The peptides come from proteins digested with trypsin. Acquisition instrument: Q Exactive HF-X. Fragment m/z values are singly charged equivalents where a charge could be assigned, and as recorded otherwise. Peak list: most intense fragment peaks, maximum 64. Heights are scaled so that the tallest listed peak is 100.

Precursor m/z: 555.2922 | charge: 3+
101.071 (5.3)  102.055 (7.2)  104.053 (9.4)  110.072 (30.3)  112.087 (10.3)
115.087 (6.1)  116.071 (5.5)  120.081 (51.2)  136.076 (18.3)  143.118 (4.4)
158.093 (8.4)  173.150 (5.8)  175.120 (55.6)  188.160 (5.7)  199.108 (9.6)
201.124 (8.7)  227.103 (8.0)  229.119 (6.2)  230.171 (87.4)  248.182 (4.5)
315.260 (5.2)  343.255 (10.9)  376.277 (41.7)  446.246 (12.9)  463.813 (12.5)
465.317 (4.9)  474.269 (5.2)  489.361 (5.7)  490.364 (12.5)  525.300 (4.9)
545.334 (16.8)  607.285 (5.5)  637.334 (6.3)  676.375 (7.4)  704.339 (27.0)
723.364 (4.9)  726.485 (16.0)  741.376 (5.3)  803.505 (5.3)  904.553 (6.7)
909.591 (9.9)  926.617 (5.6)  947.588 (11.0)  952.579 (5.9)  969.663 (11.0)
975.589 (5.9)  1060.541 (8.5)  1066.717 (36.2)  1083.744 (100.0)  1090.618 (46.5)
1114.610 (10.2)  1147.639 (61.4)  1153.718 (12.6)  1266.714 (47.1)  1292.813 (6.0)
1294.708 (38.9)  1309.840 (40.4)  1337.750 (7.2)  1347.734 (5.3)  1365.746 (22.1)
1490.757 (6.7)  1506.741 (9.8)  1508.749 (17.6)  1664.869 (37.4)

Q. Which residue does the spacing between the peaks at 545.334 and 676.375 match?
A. That is a gap of 131.041, so it matches methionine (M) (residue mass 131.040).

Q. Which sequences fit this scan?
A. (tmt)-LMAMQRPGPYDR
Certainty: 99%
Close rivals: none close

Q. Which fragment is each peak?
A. y(1) (175.120), y(5) (607.285), y(6) (704.339), b(1) (343.255), b(3) (545.334), b(4) (676.375), b(8) (1114.610), y(1)-NH3 (158.093), a(1) (315.260), immonium Q (101.071), immonium M (104.053), immonium R-NH3 (112.087), immonium Y (136.076), intact tag (230.171)

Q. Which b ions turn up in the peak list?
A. b1, b3, b4 and b8.

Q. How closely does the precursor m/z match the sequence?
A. Compared with the calculated m/z (555.2918), the error amounts to +0.6 ppm.

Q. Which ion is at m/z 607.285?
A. m/z 607.285: y(5), the last 5 residues (GPYDR), charge 1+.

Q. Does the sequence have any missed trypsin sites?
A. The peptide contains none.